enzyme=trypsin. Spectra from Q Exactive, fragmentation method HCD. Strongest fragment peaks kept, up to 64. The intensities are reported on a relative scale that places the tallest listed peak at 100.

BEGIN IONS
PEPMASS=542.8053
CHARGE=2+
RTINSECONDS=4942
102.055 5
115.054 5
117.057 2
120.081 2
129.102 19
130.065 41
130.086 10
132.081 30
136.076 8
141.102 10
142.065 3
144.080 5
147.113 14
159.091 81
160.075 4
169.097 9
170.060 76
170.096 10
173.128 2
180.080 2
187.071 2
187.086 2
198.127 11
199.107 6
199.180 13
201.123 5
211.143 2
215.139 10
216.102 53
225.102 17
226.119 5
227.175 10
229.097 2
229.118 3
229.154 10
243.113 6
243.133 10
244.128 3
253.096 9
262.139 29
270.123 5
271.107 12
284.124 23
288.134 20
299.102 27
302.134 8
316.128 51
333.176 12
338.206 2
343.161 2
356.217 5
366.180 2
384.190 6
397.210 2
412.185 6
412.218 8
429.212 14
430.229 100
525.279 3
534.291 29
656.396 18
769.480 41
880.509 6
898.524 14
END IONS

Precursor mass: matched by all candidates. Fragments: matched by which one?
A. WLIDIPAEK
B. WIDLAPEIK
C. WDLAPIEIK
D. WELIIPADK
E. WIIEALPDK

Choice D (WELIIPADK). A count of matched b and y ions gives 2 for A, 2 for B, 2 for C, 9 for D and 3 for E.

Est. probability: 99%
What each peak is:
- y4, 430.229
- imm W, 159.091
- b2, 316.128
- y7, 769.480
- y2, 262.139
- parent-NH3 2+, 534.291
- int(PAD), 284.124
- a2, 288.134
- y1-H2O, 129.102
- y6, 656.396
- b3, 429.212
- y1, 147.113
- y8, 898.524
- int(LI-CO), 199.180
- y3, 333.176
- y1-NH3, 130.086
- int(EL), 243.133
- int(PA-CO), 141.102
- int(EL-CO), 215.139
- int(LI), 227.175
- int(PA), 169.097
- y4-H2O, 412.218
- y8-H2O, 880.509
- int(ELI), 356.217
- imm E, 102.055
- y2-H2O, 244.128
- int(IP), 211.143
- int(ELI-H2O), 338.206
- int(AD), 187.071
- int(IPAD), 397.210